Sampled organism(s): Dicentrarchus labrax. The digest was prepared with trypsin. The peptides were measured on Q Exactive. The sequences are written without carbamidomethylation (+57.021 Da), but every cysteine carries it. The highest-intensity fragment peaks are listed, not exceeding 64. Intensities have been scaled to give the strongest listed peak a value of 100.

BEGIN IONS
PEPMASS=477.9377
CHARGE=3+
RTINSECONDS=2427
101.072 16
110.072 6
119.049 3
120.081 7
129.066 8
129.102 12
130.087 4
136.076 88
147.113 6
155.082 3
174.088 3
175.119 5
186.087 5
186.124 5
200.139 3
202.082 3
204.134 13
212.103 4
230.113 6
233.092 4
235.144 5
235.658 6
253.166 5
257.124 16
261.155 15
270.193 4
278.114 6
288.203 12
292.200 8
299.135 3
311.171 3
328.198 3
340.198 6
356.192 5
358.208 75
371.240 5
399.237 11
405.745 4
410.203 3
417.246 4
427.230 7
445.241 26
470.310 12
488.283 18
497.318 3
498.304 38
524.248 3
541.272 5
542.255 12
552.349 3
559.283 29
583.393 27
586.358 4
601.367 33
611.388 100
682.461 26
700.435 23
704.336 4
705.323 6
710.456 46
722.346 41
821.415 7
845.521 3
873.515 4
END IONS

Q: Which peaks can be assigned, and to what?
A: 147.113 is y1; 204.134 is y2; 261.155 is y3; 358.208 is y4; 445.241 is y5; 559.283 is y6; 722.346 is y7; 821.415 is y8; 270.193 is b2; 399.237 is b3; 498.304 is b4; 611.388 is b5; 710.456 is b6; 873.515 is b7; 129.102 is y1-H2O; 130.087 is y1-NH3; 186.124 is y2-H2O; 340.198 is y4-H2O; 427.230 is y5-H2O; 541.272 is y6-H2O; 542.255 is y6-NH3; 704.336 is y7-H2O; 705.323 is y7-NH3; 253.166 is b2-NH3; 371.240 is a3; 470.310 is a4; 583.393 is a5; 682.461 is a6; 845.521 is a7; 155.082 is int. PG; 174.088 is int. NS-CO; 202.082 is int. NS; 212.103 is int. PGG; 278.114 is int. YN; 299.135 is int. NSP; 136.076 is Y immonium

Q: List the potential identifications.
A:
* LREVLVYNSPGGK - confident
Probably co-isolated: AGQVIAEIR/2 at m/z 478.78, with 129.066 is b2; 175.119 is y1; 257.124 is b3; 288.203 is y2; 356.192 is b4; 417.246 is y3; 488.283 is y4; 601.367 is y5; 700.435 is y6